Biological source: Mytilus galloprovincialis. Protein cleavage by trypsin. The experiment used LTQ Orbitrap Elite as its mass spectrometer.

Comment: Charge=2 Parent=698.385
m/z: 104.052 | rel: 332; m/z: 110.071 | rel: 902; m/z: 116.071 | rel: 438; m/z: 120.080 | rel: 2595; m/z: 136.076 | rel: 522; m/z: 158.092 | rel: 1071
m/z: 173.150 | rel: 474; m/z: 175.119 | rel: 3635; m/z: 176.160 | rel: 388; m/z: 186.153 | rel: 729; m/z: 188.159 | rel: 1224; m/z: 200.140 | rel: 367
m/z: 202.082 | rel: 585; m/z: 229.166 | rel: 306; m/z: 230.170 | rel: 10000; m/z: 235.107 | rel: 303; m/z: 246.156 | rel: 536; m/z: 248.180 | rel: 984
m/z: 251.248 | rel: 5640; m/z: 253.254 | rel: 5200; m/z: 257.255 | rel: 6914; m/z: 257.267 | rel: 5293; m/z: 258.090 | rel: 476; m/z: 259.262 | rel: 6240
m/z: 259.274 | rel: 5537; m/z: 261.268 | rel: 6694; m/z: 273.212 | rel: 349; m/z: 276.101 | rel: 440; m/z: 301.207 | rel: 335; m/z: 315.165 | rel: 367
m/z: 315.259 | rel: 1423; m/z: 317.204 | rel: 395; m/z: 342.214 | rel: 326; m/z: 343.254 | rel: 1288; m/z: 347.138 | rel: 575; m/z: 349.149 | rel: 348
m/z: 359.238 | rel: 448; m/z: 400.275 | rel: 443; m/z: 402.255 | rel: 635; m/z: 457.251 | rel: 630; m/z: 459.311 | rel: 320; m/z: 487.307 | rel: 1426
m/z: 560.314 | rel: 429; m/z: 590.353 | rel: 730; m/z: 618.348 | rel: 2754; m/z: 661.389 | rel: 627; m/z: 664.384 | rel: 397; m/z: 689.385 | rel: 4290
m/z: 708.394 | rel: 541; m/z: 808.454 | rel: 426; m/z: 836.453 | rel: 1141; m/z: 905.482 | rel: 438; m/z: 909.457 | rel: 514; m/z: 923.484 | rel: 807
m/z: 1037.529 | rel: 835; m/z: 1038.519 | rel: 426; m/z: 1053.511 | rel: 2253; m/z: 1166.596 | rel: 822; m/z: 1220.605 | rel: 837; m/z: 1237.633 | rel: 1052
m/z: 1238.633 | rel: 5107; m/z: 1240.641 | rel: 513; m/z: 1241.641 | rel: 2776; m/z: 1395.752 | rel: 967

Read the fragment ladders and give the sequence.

Precursor at m/z 698.385 and 2+, hence neutral mass 1394.755 Da.

The y-ion series, read from the C-terminus, with a start of 19.018 (water plus a proton):
y1 175.119: +156.101 = R
y2 246.156: +71.037 = A
y3 359.238: +113.082 = L/I
y5 560.314: +201.076 = a gap (could be N + S, in either order)
y ion 909.457: +349.143 = a gap (could be W + Y, in either order)
y ion 1053.511: +144.054 = a gap (could be G + S, in either order)
Mass difference, last y ion to MH+: 342.25 = L/I with the terminal +229.16

b-ion ladder, read starting at the N-terminus, from a single proton (1.007):
b1 343.254: +342.247 = L/I with the terminal +229.16
b2 400.275: +57.021 = G
b3 487.307: +87.032 = S
b4 618.348: +131.041 = M
b5 689.385: +71.037 = A
b6 836.453: +147.068 = F
b7 923.484: +87.031 = S
b8 1037.529: +114.045 = N
From: last b ion; to: whole peptide (MH+ - H2O); difference: 340.22 = an unresolved gap

Matched to [TMT6plex]-LGSMAFSNLAR, 1394.754 Da calc. Caveat: nothing in these steps tells L from I.

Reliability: 99%
Ion assignments:
104.052	immonium M
120.080	immonium F
158.092	y1-NH3+
175.119	y1+
230.170	tag ion
246.156	y2+
258.090	internal GSM-H2O
276.101	internal GSM
315.165	internal SNL
315.259	a1+
342.214	y3-NH3+
343.254	b1+
347.138	internal GSMA
349.149	internal FSN
359.238	y3+
400.275	b2+
459.311	a3+
487.307	b3+
560.314	y5+
590.353	a4+
618.348	b4+
661.389	a5+
689.385	b5+
808.454	a6+
836.453	b6+
905.482	b7-H2O+
909.457	y8+
923.484	b7+
1037.529	b8+
1053.511	y10+
1395.752	prec+